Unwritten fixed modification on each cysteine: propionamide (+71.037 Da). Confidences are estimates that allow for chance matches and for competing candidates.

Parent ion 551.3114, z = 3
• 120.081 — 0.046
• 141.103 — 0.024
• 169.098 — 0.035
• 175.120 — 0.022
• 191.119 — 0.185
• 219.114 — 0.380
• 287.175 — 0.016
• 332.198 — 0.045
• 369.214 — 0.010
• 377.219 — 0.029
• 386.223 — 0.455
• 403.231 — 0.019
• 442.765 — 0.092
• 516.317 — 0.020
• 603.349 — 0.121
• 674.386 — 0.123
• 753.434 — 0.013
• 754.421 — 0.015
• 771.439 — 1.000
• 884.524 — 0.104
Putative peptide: AVPRTDLQPALSAGQK - uncertain; AVPRTDLQAPLSAGQK - outside chance
The order of two neighbouring residues is in doubt.
Neutral mass: 1650.912 Da
Peak assignments (top candidate): 771.439 = y8, 386.223 = y8(2+), 674.386 = y7, 603.349 = y6, 332.198 = y3, 169.098 = internal PA, 377.219 = b7(2+), 141.103 = internal PA-CO, 403.231 = y4, 753.434 = b7, 369.214 = internal PALS

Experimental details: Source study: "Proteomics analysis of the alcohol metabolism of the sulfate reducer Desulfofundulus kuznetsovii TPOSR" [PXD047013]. Source species: Desulfofundulus sp. TPOSR. Experimental condition: strain: TPOSR (DSM 110707); genome: GCF_011393055.1; material: cells; treatment: lactate (20 mM) as electron donor; time: mid-exponential phase. Digestion of the proteins employed trypsin. Setup: Orbitrap Exploris 480, HCD.